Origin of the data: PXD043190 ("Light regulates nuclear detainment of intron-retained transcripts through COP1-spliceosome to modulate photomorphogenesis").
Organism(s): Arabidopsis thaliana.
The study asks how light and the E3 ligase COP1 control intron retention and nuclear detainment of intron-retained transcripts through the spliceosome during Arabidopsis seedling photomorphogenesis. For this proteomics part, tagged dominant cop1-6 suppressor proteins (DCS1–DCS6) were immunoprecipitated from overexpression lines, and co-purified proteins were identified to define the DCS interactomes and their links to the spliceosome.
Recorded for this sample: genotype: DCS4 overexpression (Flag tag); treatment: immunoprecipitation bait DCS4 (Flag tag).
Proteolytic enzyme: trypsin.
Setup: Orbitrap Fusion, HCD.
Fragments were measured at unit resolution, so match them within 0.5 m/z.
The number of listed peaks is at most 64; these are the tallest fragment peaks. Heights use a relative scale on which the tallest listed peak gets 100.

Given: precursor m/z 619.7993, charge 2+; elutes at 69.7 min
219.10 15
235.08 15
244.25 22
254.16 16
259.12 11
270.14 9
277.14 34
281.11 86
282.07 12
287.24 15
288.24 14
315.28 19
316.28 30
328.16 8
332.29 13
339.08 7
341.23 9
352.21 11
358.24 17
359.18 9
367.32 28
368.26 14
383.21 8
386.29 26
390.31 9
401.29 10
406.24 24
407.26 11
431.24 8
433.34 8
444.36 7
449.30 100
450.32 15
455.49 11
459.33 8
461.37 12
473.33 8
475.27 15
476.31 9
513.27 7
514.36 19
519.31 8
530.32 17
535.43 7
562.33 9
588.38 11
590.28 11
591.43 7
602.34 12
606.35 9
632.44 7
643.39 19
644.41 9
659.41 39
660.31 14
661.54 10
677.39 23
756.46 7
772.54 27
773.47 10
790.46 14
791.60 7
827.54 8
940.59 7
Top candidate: ALFEESIPAFD
Certainty: 0.99
Modified residues: none
Share of listed intensity explained: 41%
Bonds covered: 7 of 10
Order taken from the database: A1-F3, F10-D11
Peak labels:
  281.11 y2
  332.29 b3
  352.21 y3
  431.24 y4-H2O
  433.34 a4
  449.30 y4
  450.32 y4 M+1
  461.37 b4
  562.33 y5
  590.28 b5
  659.41 b6-H2O
  660.31 b6-H2O M+1
  677.39 b6
  772.54 b7-H2O
  773.47 b7-H2O M+1
  790.46 b7
  791.60 b7 M+1
  940.59 b9-H2O